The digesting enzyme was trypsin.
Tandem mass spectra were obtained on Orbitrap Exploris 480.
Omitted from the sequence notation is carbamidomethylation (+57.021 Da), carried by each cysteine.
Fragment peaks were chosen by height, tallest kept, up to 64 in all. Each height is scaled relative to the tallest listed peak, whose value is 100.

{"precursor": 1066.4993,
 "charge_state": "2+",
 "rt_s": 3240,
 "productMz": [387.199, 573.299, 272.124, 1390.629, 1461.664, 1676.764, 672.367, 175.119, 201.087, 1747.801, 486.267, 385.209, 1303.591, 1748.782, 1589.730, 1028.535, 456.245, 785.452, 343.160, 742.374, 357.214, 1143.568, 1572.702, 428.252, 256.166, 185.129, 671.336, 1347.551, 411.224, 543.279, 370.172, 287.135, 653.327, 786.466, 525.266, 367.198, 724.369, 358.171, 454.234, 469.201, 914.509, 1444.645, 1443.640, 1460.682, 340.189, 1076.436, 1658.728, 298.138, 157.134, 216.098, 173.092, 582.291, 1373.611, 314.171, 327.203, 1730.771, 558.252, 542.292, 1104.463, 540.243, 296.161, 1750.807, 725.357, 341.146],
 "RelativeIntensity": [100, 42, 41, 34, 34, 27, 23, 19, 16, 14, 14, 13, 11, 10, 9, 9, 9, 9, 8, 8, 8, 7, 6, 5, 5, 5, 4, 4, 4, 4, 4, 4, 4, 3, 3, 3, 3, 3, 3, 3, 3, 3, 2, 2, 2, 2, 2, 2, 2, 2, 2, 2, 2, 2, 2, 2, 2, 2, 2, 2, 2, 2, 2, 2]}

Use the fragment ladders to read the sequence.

The precursor's neutral mass is 2130.984 Da, given m/z 1066.4993 and charge 2+.

Reading the y ions from the C-terminus, with water plus a proton (19.018) as the start:
y1 175.119: +156.101 = R
y3 387.199: +212.080 = tentatively D + P, order unknown
y4 486.267: +99.068 = V
y5 573.299: +87.032 = S
y6 672.367: +99.068 = V
y7 785.452: +113.085 = L/I
y9 1028.535: +243.083 = tentatively D + Q, or E + N, or G + W, order unknown
y10 1143.568: +115.033 = D
y11 1303.591: +160.023 = C(+57.02)
y12 1390.629: +87.038 = S
y13 1461.664: +71.035 = A
y14 1589.730: +128.066 = Q
y15 1676.764: +87.034 = S
y16 1747.801: +71.037 = A
Mass difference, last y ion to MH+: 384.19 = a gap of unknown composition

b series, read from the N-terminus, beginning at a proton (1.007):
b2 201.087: +200.080 = tentatively A + E, order unknown
b3 272.124: +71.037 = A
b4 385.209: +113.085 = L/I
b5 456.245: +71.036 = A
b6 543.279: +87.034 = S
b7 671.336: +128.057 = Q
b8 742.374: +71.038 = A
b(n) 1104.463: +362.089 = a gap of unknown composition
b(n) 1347.551: +243.088 = tentatively D + Q, or E + N, or G + W, order unknown

Putting the steps together: [200.080]ALASQASCD[243.088]LVSV[212.080]R. This is not a full sequence. I and L are not distinguished.

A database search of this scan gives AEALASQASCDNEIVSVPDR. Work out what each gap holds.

AE accounts for the 200.080 gap (calc. 200.080).
NE accounts for the 243.088 gap (calc. 243.086).
PD accounts for the 212.080 gap (calc. 212.080).
Calculated mass 2130.985 Da; observed 2130.984 Da.

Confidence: secure
Fragment ions: 387.20 -> y3 | 573.30 -> y5 | 272.12 -> b3 | 1390.63 -> y12 | 1461.66 -> y13 | 1676.76 -> y15 | 672.37 -> y6 | 175.12 -> y1 | 201.09 -> b2 | 1747.80 -> y16 | 486.27 -> y4 | 385.21 -> b4 | 1303.59 -> y11 | 1589.73 -> y14 | 1028.54 -> y9 | 456.25 -> b5 | 785.45 -> y7 | 742.37 -> b8 | 357.21 -> a4 | 1143.57 -> y10 | 1572.70 -> y14-NH3 | 428.25 -> a5 | 256.17 -> internal-ALA | 185.13 -> internal-AL | 671.34 -> b7 | 1347.55 -> b13 | 543.28 -> b6 | 370.17 -> y3-NH3 | 287.14 -> internal-ASQ | 653.33 -> b7-H2O | 525.27 -> b6-H2O | 367.20 -> b4-H2O | 724.37 -> b8-H2O | 358.17 -> internal-ASQA | 1444.65 -> y13-NH3 | 157.13 -> internal-AL-CO | 216.10 -> internal-SQ | 173.09 -> a2 | 1373.61 -> y12-NH3 | 314.17 -> internal-EAL | 1730.77 -> y16-NH3 | 1104.46 -> b11 | 296.16 -> internal-EAL-H2O